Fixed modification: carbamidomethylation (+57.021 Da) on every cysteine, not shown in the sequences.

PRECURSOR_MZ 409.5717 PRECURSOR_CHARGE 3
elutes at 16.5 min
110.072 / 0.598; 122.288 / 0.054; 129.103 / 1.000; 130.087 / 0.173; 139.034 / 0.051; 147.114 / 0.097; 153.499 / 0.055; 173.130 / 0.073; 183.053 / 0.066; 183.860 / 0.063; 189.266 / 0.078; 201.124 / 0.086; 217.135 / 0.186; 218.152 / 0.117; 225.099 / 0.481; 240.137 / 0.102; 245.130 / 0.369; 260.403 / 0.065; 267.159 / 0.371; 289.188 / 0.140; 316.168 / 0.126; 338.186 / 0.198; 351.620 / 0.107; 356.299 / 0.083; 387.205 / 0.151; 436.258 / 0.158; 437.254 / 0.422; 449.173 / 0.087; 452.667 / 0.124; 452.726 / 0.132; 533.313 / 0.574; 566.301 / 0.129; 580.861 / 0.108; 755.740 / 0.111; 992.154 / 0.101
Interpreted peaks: 110.072: imm H | 129.103: y1-H2O | 130.087: y1-NH3 | 147.114: y1 | 201.124: y2-NH3 | 217.135: PF-CO internal | 218.152: y2 | 225.099: b2 | 245.130: PF internal | 267.159: y5²⁺ | 289.188: y3 | 316.168: PFA internal | 338.186: b3 | 387.205: PFAA internal | 436.258: y4 | 437.254: b4 | 533.313: y5 | 566.301: b5
Proposed sequence: HSLVEKPFAAK
How sure: secure, 99%
Molecular formula: C57H91N15O15 | Theoretical neutral mass: 1225.6819 Da | Precursor error: +9.2 ppm | Matched intensity: 79% | From protein: Four and a half LIM domains protein 5 (FHL5, Q5TD97) | Stretches of unproven order: H1-S2

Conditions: The sample analysed here came from Homo sapiens. For these spectra the fragmentation method was HCD.